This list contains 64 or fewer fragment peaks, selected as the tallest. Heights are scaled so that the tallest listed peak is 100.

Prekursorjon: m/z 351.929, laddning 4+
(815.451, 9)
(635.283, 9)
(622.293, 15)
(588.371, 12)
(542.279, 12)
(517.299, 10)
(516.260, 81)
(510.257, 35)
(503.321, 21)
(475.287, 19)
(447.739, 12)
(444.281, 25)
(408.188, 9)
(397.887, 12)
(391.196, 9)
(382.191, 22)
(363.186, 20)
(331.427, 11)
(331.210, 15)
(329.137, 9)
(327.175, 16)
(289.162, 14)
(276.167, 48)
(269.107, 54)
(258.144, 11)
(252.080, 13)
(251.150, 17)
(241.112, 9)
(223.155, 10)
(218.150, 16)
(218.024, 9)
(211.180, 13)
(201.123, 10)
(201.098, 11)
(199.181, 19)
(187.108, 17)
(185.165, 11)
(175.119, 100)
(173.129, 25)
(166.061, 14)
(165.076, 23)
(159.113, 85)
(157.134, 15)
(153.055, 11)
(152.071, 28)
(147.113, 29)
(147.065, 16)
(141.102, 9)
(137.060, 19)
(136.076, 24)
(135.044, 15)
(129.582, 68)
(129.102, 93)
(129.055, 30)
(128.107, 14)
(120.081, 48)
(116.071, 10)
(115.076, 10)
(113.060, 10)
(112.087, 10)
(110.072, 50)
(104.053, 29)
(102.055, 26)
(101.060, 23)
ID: MHLELKETM(+15.99)TR - high, 99%
Elemental formula: C58H101N17O19S2; Theoretical neutral mass: 1403.6901 Da; Matched intensity: 30%; Cleavages seen: 6 of 10; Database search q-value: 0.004; Taxon: Drosophila melanogaster
Peak labels:
102.055,imm E
104.053,imm M
110.072,imm H
112.087,imm R-NH3
129.582,y2-H2O^2
175.119,y1
241.112,a2
269.107,b2
276.167,y2
382.191,b3
391.196,y6^2
447.739,y7^2
635.283,y5-H2O

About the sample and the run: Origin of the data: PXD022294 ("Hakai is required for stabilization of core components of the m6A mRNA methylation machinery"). Species sampled: Drosophila melanogaster. Sample conditions: strain: S2R+; material: cells; genotype: control knockdown (lacZ dsRNA). Enzyme used for proteolysis: trypsin. Run on Q Exactive Plus, fragmented with HCD.